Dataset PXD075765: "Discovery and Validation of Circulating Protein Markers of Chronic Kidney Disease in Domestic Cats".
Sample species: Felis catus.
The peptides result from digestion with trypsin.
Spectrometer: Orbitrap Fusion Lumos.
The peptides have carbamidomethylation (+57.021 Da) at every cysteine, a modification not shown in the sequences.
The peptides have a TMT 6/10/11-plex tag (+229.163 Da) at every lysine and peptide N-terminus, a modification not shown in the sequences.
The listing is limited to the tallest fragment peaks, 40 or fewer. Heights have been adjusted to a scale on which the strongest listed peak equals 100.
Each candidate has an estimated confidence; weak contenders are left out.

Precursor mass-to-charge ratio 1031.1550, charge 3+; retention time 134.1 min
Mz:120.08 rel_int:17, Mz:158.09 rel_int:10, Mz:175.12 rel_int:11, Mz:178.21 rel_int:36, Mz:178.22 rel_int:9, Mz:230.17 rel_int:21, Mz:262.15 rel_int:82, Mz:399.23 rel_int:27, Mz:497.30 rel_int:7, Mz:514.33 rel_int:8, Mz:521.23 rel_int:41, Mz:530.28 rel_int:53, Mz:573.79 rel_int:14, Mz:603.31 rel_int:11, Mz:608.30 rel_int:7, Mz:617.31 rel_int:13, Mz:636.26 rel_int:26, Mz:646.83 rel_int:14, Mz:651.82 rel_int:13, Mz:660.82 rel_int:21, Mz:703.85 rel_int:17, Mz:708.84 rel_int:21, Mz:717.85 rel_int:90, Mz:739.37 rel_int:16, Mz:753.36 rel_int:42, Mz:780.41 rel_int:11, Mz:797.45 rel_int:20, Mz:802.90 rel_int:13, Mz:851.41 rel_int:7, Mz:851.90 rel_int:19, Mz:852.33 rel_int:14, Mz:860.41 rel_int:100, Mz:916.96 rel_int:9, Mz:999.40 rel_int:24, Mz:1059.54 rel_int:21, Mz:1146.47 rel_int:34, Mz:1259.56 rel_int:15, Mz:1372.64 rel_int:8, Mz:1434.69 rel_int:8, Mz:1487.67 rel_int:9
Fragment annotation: [(175.12, "y1 +R"), (262.15, "y2 +S"), (521.23, "y5 +SGD"), (636.26, "y6 +D"), (852.33, "y8 +TD"), (999.40, "y9 +F"), (1146.47, "y10 +F"), (1259.56, "y11 +L"), (1372.64, "y12 +L"), (1487.67, "y13 +D"), (514.33, "b2 +QR"), (797.45, "b5 +PAD"), (399.23, "b5(2+)"), (1059.54, "b7 +FD"), (530.28, "b7(2+)"), (573.79, "b8(2+) +S"), (617.31, "b9(2+) +S"), (660.82, "b10(2+) +S"), (1434.69, "b11 +N"), (717.85, "b11(2+)"), (753.36, "b12(2+) +A"), (802.90, "b13(2+) +V"), (860.41, "b14(2+) +D"), (916.96, "b15(2+) +L"), (158.09, "y1-17"), (497.30, "b2-17"), (608.30, "b9-18(2+)"), (651.82, "b10-18(2+)"), (708.84, "b11-18(2+)"), (851.41, "b14-18(2+)"), (851.90, "b14-17(2+)"), (120.08, "Imm-F"), (230.17, "intact tag")]
Proposed peptide: QRPADFDSSSNAVDLLFFTDDSGDSR - 0.99
Precursor mass error: +2.0 ppm
Intensity explained: 88%
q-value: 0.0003
Protein: complement subcomponent C1r (C1R, A0ABI7YST5)
Protein positions: 317-342
Organism: Felis catus
Observed mass: 3090.443 Da
Stretches of unproven order: Q1-R2, P3-D5, F6-D7, T19-D20, S22-D24